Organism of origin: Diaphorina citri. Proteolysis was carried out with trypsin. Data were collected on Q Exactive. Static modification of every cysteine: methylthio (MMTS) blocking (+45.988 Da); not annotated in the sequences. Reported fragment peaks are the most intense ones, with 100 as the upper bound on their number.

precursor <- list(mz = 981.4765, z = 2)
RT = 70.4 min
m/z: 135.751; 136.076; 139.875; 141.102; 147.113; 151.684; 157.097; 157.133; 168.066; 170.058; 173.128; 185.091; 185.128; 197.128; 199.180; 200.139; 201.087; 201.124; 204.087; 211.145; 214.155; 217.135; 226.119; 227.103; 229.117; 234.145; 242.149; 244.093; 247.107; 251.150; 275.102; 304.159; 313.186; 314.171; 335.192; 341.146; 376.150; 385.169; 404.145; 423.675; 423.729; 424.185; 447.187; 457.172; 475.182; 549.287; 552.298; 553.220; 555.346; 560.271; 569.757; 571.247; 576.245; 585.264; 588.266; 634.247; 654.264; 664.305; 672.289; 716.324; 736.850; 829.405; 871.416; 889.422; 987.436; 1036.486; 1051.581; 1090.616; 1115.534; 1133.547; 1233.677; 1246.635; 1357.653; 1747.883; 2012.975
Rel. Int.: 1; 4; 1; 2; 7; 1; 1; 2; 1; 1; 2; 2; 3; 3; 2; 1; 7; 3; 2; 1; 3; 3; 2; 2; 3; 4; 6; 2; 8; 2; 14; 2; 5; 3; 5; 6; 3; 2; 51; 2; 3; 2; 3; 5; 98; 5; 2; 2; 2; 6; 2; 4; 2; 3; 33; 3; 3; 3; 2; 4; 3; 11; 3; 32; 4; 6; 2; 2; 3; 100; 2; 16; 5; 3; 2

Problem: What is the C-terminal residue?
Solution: That is lysine (K).

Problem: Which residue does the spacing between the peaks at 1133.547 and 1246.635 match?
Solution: The gap amounts to 113.088; the matching residue is leucine or isoleucine (L/I) at residue mass 113.084.

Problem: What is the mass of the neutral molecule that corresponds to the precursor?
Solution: Subtract 1.00728 from the m/z and multiply the result by 2: 1960.938 Da.

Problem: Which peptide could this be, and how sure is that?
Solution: (-17.03)-QYEALQIPFPQDTETAK - 0.99

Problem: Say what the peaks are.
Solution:
| m/z | ion |
|---|---|
| 1133.55 | y10 |
| 475.18 | b4 |
| 404.15 | b3 |
| 588.27 | b5 |
| 889.42 | y8 |
| 1246.64 | y11 |
| 275.10 | b2 |
| 829.41 | b7 |
| 247.11 | a2 |
| 201.09 | internal EA |
| 147.11 | y1 |
| 560.27 | a5 |
| 341.15 | internal PQD |
| 1036.49 | y9 |
| 242.15 | internal LQ |
| 313.19 | internal ALQ |
| 457.17 | b4-H2O |
| 549.29 | y5 |
| 1357.65 | y12-NH3 |
| 136.08 | imm. Y |
| 716.32 | b6 |
| 314.17 | internal EAL |
| 871.42 | y8-H2O |
| 1115.53 | y10-H2O |
| 376.15 | a3 |
| 447.19 | a4 |
| 585.26 | internal PFPQD |
| 185.13 | internal AL |
| 201.12 | y2-NH3 |
| 214.16 | internal LQ-CO |
| 244.09 | internal QD |
| 157.13 | internal AL-CO |
| 226.12 | internal PQ |
| 211.15 | internal IP |
| 200.14 | y2-H2O |

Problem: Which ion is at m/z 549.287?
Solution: The signal at m/z 549.287 is annotated y5: the last 5 residues (TETAK), charge 1+.

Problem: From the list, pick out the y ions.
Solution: y1, y5, y8, y9, y10 and y11.

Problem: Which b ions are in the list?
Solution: b2, b3, b4, b5, b6 and b7.

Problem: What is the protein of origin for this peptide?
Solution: ATP synthase subunit d, mitochondrial (LOC103510015, Q0PXU6), residues 73 to 89.